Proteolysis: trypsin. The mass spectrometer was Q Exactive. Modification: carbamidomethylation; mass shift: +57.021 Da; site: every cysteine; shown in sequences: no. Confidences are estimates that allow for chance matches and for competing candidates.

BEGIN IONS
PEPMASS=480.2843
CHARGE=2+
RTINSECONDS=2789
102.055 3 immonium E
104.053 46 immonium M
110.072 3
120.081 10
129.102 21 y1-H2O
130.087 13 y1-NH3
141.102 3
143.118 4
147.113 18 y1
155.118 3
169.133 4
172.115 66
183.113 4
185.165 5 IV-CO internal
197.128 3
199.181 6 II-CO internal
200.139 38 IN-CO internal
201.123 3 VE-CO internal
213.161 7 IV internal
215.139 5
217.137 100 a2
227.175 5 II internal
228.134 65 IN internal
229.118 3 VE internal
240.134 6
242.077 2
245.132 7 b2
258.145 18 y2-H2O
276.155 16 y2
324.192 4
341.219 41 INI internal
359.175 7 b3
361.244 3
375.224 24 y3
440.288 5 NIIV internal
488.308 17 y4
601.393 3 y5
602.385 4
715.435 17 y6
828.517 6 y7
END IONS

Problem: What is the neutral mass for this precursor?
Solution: 958.554 Da, the result of (m/z minus 1.00728) times 2.

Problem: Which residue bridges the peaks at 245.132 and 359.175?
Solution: The residue matching the gap of 114.043 is asparagine (N), residue mass 114.043.

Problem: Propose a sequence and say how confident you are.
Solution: MINIIVEK
Reliability: 99%
Other possibilities: nothing close

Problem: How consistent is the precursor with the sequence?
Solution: theoretical_mz=480.2833; error=+2.0 ppm.

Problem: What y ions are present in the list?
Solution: y1, y2, y3, y4, y5, y6 and y7.